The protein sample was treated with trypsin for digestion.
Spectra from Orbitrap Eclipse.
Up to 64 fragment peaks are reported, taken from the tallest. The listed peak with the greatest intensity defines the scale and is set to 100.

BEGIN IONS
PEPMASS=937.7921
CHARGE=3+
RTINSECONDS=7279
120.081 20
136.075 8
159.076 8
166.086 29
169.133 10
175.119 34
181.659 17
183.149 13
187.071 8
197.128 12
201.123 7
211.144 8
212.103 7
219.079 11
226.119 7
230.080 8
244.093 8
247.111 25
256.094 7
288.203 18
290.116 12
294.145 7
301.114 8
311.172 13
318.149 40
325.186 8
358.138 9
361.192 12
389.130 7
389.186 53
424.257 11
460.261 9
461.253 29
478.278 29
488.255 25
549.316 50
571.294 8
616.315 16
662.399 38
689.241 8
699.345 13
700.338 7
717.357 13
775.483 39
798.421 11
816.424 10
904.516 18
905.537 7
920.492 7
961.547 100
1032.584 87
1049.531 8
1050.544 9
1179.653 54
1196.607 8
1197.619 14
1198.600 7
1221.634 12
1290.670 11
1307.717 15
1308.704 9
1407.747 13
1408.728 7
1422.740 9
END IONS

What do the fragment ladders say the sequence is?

The precursor sits at m/z 937.7921 with charge 3+, so the neutral mass is 2810.354 Da.

Here is the y series, read from the C-terminus and starting from water plus a proton (19.018):
y1 175.119: +156.101 = R
y2 288.203: +113.084 = L/I
y3 478.278: +190.075 = W(+3.99)
y4 549.316: +71.038 = A
y5 662.399: +113.083 = L/I
y6 775.483: +113.084 = L/I
y7 904.516: +129.033 = E
y8 961.547: +57.031 = G
y9 1032.584: +71.037 = A
y10 1179.653: +147.069 = F
y11 1307.717: +128.064 = Q
y12 1422.740: +115.023 = D
Step from the final y ion to the whole peptide (MH+): 1388.62 = a gap, not read here

Reading from the N-terminal end, the b series starts at a proton (1.007):
b2 247.111: +246.104 = a gap that may be M(+15.99) + V (this step gives no order)
b3 318.149: +71.038 = A
b4 389.186: +71.037 = A
b5 488.255: +99.069 = V
b6 616.315: +128.060 = Q
b7 717.357: +101.042 = T
b8 816.424: +99.067 = V

From b 816.424, y 1422.740 and the neutral mass: 573.21 = a gap, not read here

These steps get as far as [246.104 Da]AAVQTV[573.21 Da]DQFAGELLAW(+3.99)LR, leaving the gaps open. Leu and Ile weigh the same, so both are written L.

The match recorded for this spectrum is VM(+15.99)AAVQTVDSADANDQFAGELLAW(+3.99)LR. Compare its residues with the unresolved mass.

Gap 246.104 -> VM(+15.99) (246.104)
Gap 573.21 -> DSADAN (573.203)
Its calculated mass is 2810.355 Da, and the precursor gives 2810.354.

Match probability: 90%
Matched peaks:
175.119,y1
288.203,y2
478.278,y3
549.316,y4
662.399,y5
775.483,y6
904.516,y7
961.547,y8
1032.584,y9
1179.653,y10
1307.717,y11
1422.740,y12
247.111,b2
318.149,b3
389.186,b4
488.255,b5
616.315,b6
717.357,b7
816.424,b8
461.253,y3-NH3
325.186,b4-CH4SO
424.257,b5-CH4SO
699.345,b7-H2O
700.338,b7-NH3
798.421,b8-H2O
361.192,a4
460.261,a5
159.076,int SA
187.071,int AD
201.123,int TV
219.079,int M(+15.99)A
244.093,int DQ
290.116,int M(+15.99)AA
301.114,int DAN
358.138,int NDQ
389.130,int DSAD
120.081,immonium F